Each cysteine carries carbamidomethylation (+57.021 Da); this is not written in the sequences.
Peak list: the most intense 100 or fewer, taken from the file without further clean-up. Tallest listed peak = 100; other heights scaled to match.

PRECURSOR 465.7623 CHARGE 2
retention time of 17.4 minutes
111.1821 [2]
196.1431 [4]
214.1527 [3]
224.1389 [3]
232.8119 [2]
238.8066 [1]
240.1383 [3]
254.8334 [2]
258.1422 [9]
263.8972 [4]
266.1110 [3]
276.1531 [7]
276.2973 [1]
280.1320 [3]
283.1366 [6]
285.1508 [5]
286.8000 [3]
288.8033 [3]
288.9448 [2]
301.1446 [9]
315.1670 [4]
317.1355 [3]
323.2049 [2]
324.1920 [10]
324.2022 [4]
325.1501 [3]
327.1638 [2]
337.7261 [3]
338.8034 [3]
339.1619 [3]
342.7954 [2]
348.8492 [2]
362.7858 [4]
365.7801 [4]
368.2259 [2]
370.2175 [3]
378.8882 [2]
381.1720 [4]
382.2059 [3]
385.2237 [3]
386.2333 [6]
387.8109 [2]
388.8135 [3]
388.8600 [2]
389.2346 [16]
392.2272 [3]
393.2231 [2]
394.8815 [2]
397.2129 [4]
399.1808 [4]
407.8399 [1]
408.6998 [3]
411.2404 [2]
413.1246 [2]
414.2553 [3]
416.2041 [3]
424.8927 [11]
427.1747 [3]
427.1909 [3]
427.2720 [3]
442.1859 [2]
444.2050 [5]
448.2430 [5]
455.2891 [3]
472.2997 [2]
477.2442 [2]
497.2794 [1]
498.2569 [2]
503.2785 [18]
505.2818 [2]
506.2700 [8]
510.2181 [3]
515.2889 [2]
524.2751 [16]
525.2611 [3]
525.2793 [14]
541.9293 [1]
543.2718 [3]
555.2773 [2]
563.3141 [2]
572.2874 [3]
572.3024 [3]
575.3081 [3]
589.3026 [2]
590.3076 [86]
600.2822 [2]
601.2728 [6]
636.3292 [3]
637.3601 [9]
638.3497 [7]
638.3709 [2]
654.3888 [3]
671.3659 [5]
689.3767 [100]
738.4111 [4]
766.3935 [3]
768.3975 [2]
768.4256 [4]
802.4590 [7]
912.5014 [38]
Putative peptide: QIVSNLEK
How sure: favoured
Competing matches: QLVSNLEK [outside chance]
Observed mass: 929.510 Da
Fragment annotation (best match):
ion	m/z
y6	689.3767
y5	590.3076
y4	503.2785
b5-18	524.2751
y3	389.2346
b3-17	324.1920
b6-18	637.3601
y2-18	258.1422
y7	802.4590
b6-17	638.3497
y2	276.1531
internal SNLE	444.2050
y6-18	671.3659
b5-17	525.2611
b2-18	224.1389
a2	214.1527
y5-18	572.3024
b3-18	323.2049
y7-17(2+)	393.2231

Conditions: The sample originates from Bos taurus. The protein sample was treated with trypsin for digestion. What were the spectra measured on? timsTOF Pro.